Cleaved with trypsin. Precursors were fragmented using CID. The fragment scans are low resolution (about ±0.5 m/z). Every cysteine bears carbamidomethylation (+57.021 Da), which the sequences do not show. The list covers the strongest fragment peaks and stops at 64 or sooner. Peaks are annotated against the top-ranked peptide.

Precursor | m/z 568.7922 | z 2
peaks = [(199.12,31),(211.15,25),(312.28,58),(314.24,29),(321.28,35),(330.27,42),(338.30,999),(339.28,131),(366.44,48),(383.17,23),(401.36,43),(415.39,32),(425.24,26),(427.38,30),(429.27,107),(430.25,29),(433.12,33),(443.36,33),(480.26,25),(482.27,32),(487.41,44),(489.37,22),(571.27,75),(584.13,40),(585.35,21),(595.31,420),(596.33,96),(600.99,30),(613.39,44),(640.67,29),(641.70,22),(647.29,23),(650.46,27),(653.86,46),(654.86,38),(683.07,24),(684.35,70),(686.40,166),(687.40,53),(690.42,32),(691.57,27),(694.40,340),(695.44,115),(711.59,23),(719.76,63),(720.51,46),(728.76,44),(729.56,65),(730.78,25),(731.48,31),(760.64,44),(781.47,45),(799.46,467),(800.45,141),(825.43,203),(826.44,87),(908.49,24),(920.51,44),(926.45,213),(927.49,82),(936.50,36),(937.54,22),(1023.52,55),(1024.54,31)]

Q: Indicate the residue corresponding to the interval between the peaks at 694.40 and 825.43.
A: For a gap of 131.03, the match is methionine (M), with residue mass 131.04.

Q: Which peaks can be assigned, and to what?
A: 338.30 y2; 595.31 y5; 694.40 y6; 825.43 y7; 926.45 y8; 1023.52 y9; 211.15 b2; 312.28 b3; 443.36 b4; 613.39 b6; 684.35 b7; 799.46 b8; 321.28 y2-NH3; 908.49 y8-H2O; 425.24 b4-H2O; 781.47 b8-H2O; 596.33 y5 13C; 695.44 y6 13C; 800.45 b8 13C; 826.44 y7 13C; 927.49 y8 13C; 1024.54 y9 13C

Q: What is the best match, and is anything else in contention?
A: IPTMVAADYR (99%)

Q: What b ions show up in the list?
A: b2, b3, b4, b6, b7 and b8.

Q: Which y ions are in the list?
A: y2, y5, y6, y7, y8 and y9.

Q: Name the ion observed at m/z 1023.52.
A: It is y9 at m/z 1023.52: the last 9 residues (PTMVAADYR), charge 1+.